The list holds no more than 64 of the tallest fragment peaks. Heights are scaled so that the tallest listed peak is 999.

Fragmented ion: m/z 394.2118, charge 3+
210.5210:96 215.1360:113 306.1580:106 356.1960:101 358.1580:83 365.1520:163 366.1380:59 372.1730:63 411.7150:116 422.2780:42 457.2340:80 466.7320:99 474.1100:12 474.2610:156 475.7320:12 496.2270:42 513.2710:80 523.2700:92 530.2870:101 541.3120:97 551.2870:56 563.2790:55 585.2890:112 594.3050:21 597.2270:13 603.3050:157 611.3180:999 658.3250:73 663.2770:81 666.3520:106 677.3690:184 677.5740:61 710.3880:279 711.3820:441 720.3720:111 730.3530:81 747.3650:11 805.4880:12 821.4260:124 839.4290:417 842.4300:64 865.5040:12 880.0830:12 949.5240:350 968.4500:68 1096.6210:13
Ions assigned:
y5 611.32
y7 839.43
y6 710.39
y4 474.26
y7-H2O 821.43
y7-NH3²⁺ 411.72
internal EEV 358.16
y4-NH3 457.23
y5-NH3 594.31
y8-H2O²⁺ 475.73
Putative IDs:
- VLEEVHGELR - fairly high
PTMs: none; Calculated monoisotopic mass: 1179.6248 Da; Error: -9.5 ppm; Share of listed intensity explained: 41%; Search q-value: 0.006; Protein match: Major facilitator superfamily (MFS) profile domain-containing protein (PDIGIT_LOCUS2717, A0A9W4XIF9); Protein positions: 500-509; Neutral mass: 1179.614 Da; Stretches of unproven order: V1-E3, G7-R10

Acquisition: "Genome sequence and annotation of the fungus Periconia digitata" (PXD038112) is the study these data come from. The biological source of the sample is Periconia digitata. Experimental condition: strain: Y3 (CNCM I-4278); material: mycelium. Proteolytic enzyme: trypsin. Mass spectrometer used: timsTOF Pro.